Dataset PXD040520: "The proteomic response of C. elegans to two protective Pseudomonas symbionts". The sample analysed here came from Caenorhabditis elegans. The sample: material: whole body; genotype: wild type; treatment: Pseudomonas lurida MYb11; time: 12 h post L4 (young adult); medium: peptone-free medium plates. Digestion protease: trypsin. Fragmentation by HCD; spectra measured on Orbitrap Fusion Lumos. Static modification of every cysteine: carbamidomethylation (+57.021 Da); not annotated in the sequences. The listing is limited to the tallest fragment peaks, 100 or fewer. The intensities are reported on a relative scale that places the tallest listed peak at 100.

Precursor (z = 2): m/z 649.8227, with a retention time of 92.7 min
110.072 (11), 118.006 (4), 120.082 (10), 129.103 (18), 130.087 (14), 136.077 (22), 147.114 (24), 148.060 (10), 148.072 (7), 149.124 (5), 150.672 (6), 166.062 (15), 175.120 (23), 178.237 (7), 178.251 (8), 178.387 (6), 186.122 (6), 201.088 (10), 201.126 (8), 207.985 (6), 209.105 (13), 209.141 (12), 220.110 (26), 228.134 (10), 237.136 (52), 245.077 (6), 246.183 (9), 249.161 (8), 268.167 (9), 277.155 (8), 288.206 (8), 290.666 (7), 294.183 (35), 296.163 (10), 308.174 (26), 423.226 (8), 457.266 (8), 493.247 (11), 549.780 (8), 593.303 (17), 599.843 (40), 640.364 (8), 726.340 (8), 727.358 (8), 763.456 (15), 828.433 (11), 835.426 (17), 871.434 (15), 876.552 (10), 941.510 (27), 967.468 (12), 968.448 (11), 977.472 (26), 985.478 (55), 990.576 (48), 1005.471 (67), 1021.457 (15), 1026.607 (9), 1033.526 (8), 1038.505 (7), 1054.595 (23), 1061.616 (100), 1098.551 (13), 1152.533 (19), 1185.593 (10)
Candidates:
1. (+42.01)-ASLNYREEFK 99%
Calculated mass: 1297.6303 Da; Matched intensity: 39%; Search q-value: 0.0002; Taxon: Caenorhabditis elegans; Observed mass: 1297.631 Da
Peak labels:
immonium F	120.082
y_1-H2O	129.103
y_1-NH3	130.087
immonium Y	136.077
y_1	147.114
b_2	201.088
y_2-NH3	277.155
y_2	294.183
b_3-H2O	296.163
y_3	423.226
y_7++	493.247
y_8++	549.780
y_9++	593.303
y_6	871.434
y_7-H2O	967.468
y_7-NH3	968.448
a_8	977.472
y_7	985.478
b_8	1005.471
y_8	1098.551
b_9	1152.533
y_9	1185.593